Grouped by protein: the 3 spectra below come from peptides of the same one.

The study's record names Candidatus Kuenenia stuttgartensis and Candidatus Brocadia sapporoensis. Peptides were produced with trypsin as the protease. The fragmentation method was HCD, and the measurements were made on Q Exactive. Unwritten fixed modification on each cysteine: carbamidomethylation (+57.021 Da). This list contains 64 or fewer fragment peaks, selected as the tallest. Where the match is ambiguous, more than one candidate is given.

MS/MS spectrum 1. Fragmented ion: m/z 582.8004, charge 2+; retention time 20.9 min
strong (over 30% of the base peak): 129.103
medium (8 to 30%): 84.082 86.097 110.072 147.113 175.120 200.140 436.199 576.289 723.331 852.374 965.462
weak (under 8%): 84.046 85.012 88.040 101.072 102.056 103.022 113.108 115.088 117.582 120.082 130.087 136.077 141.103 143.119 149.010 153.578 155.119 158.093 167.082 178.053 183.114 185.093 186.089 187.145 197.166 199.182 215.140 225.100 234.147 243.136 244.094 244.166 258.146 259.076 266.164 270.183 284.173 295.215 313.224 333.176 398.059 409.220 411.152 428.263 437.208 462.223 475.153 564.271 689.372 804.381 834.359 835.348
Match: AKIEFNEGEK
ID confidence: 0.99
What each peak is: y1-H2O at 129.10; K-NH3 immonium at 84.08; L/I immonium at 86.10; y8 at 965.46; b2 at 200.14; y1 at 147.11; y7 at 852.37; y6 at 723.33; y1-NH3 at 130.09; y3 at 333.18; b2-NH3 at 183.11; E immonium at 102.06; b3 at 313.22; F immonium at 120.08; y7-H2O at 834.36; b3-H2O at 295.22; y4 at 462.22; y7-NH3 at 835.35; y2-H2O at 258.15; E-H2O immonium at 84.05

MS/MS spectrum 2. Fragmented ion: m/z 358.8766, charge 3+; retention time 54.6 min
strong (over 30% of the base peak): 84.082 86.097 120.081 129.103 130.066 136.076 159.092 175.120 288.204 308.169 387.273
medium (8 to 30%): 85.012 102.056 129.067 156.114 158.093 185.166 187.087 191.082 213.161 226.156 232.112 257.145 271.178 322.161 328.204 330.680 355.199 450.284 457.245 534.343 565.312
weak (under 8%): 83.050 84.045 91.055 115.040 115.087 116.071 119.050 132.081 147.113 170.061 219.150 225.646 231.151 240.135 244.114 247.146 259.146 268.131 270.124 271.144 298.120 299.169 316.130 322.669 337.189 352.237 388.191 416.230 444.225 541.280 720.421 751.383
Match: PKEWFVLR
ID confidence: 0.99
What each peak is: y2 at 288.20; F immonium at 120.08; y3 at 387.27; y1 at 175.12; W immonium at 159.09; K-NH3 immonium at 84.08; L/I immonium at 86.10; y2-NH3 at 271.18; y4 at 534.34; int(VL-CO) at 185.17; b2 at 226.16; y1-NH3 at 158.09; b3 at 355.20; E immonium at 102.06; int(VL) at 213.16; int(EW-H2O) at 298.12; y5 at 720.42; int(FV-CO) at 219.15; E-H2O immonium at 84.05; y6-H2O^2 at 416.23; int(EW) at 316.13; b4 at 541.28; b4^2 at 271.14; b3-H2O at 337.19; int(FV) at 247.15; int(KEW) at 444.23

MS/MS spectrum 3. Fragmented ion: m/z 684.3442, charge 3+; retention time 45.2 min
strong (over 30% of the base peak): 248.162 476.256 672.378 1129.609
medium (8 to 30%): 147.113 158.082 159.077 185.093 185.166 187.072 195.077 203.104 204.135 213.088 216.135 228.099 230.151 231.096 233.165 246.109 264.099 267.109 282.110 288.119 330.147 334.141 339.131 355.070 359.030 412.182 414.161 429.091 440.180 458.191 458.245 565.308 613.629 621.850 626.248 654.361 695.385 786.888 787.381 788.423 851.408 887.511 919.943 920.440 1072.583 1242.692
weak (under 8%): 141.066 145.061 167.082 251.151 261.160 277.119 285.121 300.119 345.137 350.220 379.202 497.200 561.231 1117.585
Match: ETSGTGEFIGGQSKPVPMTK
ID confidence: 0.99
What each peak is: y4 at 476.26; y6 at 672.38; y11 at 1129.61; y2 at 248.16; y11^2 at 565.31; int(GEF) at 334.14; b2-H2O at 213.09; a2 at 203.10; y6-H2O at 654.36; y15^2 at 788.42; y12^2 at 621.85; int(FI-CO) at 233.17; y13^2 at 695.39; y1 at 147.11; int(GT) at 159.08; int(TSG-H2O) at 228.10; b5-H2O at 458.19; int(SK) at 216.14; int(GE) at 187.07; y8 at 887.51; y12 at 1242.69; y10 at 1072.58; y2-H2O at 230.15; y4-H2O at 458.25; b2 at 231.10; int(TSG) at 246.11; int(TGE) at 288.12; int(SG) at 145.06; b3-H2O at 300.12; y3 at 379.20; int(FI) at 261.16; int(GT-H2O) at 141.07; int(EF) at 277.12

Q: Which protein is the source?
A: Transcription termination/antitermination protein NusG (nusG, Q1Q133, Kuenenia stuttgartiensis).

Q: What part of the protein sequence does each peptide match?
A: PKEWFVLR (2-9), ETSGTGEFIGGQSKPVPMTK (87-106), AKIEFNEGEK (125-134).

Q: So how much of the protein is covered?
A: Coverage = 38/182 residues = 21%.